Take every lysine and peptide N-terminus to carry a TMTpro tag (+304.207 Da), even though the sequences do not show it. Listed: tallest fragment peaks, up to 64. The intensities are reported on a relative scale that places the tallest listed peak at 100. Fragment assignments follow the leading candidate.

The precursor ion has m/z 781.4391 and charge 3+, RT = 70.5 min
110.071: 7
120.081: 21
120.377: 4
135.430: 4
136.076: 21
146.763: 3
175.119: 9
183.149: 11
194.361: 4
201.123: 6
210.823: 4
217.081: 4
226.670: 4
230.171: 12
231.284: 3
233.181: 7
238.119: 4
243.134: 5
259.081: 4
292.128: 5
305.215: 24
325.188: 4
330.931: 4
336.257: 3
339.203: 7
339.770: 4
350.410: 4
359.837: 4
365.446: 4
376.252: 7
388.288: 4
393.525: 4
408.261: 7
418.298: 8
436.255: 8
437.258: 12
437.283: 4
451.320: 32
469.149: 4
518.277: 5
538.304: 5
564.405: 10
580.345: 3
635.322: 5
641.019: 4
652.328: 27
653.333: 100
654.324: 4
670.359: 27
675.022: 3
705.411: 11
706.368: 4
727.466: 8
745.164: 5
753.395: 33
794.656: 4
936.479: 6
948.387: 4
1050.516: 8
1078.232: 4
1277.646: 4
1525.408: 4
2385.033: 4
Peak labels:
  136.076 Y immonium
  305.215 tag ion
  376.252 b(1)
  451.320 y(1)
  564.405 y(2)
  705.411 b(4)
  727.466 y(3)
  936.479 b(7)
  1050.516 b(8)
  1277.646 b(10)
Match: ALTDAGCNLNPLQYIK (prob. 99%)
Formula: C92[13C]14H174N22[15N]4O30S
Monoisotopic mass: 2341.2961 Da
Error: -0.3 ppm
Share of listed intensity explained: 22%
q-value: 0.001
Species: Homo sapiens

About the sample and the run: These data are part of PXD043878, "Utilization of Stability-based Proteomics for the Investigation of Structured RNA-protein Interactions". Sample: Homo sapiens. Recorded for this sample: strain: LNCaP; material: nuclear lysate. Proteins were cut into peptides with trypsin. Spectra were acquired by HCD fragmentation; the instrument was Orbitrap Exploris 480.